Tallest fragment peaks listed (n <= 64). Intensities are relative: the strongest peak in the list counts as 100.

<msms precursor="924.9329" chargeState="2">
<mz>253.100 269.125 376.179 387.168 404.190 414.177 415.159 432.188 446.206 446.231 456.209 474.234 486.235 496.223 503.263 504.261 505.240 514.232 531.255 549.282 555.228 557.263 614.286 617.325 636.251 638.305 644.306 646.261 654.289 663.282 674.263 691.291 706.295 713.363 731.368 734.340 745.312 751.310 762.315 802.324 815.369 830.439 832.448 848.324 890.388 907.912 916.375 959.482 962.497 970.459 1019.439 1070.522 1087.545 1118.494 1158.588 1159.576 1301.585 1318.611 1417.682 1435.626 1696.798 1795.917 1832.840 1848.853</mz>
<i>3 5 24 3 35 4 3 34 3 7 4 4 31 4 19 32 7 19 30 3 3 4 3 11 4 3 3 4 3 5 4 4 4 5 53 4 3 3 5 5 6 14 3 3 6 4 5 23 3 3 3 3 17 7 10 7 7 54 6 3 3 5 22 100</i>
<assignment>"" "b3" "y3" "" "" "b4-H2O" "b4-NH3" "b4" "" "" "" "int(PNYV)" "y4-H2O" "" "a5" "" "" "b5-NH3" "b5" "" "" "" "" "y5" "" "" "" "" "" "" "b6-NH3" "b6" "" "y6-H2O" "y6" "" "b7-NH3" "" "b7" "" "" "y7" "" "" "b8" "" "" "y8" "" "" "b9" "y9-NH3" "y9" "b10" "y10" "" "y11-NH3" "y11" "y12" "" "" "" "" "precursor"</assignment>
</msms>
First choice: GPNYVC[Carbamidomethyl]AQEVNLQNDK - confident, 99%
Mods: carbamidomethylation on C6
Elemental formula: C77H121N23O28S
Share of listed intensity explained: 70%
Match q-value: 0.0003
Neutral mass: 1847.851 Da

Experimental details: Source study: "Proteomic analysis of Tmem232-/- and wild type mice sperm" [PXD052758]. Organism: Mus musculus. Conditions of this sample: material: sperm from caudal epididymis; time: 8 weeks old; multiplexed genotypes: Tmem232 knockout and wild type. Digestion was done with trypsin. Spectra were acquired on timsTOF Pro. Fragments with a clear isotope pattern were recalculated as singly charged ions.